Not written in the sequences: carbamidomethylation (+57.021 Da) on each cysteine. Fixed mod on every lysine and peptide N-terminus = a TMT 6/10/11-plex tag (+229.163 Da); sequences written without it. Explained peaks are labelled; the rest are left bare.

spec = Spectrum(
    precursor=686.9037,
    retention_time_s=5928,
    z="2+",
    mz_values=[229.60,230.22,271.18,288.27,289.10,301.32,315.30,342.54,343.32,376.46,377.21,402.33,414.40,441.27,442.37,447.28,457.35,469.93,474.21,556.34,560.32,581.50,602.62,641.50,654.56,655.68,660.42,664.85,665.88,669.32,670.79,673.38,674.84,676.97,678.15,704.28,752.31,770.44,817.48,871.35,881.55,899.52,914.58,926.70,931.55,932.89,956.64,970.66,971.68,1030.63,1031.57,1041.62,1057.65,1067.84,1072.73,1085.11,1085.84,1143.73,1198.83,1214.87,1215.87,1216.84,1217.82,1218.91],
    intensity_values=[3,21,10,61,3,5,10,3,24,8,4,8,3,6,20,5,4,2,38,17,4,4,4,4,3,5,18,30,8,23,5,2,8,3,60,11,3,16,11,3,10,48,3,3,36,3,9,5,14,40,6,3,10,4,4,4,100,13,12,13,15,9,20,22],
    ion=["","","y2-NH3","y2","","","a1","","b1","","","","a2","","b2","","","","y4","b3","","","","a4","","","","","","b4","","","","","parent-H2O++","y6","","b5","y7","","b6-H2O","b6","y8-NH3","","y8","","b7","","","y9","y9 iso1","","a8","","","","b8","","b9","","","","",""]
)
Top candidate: LVNLTEGEIR 99%
Mods: only the fixed ones
Formula: C57[13C]4H106N15[15N]O19
Mass error: +0.3 ppm
Matched intensity: 66%
Backbone bonds with an ion: 9 of 9
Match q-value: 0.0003
Protein: Serine/threonine-protein phosphatase (PAPYR_10054, A0ABQ8U9H9)
Taxon: Paratrimastix pyriformis
Order taken from the database: none

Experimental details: The sample was prepared from Paratrimastix pyriformis. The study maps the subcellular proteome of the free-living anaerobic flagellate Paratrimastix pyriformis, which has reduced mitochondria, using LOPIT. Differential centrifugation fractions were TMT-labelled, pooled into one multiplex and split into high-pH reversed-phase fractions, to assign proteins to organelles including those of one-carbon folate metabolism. Experimental condition: material: cells; tmt channels: differential centrifugation subcellular fractions (LOPIT). Digestion enzyme: trypsin. MS2 spectra: CID, acquired on Orbitrap Fusion. Fragment m/z values are accurate only to about 0.5.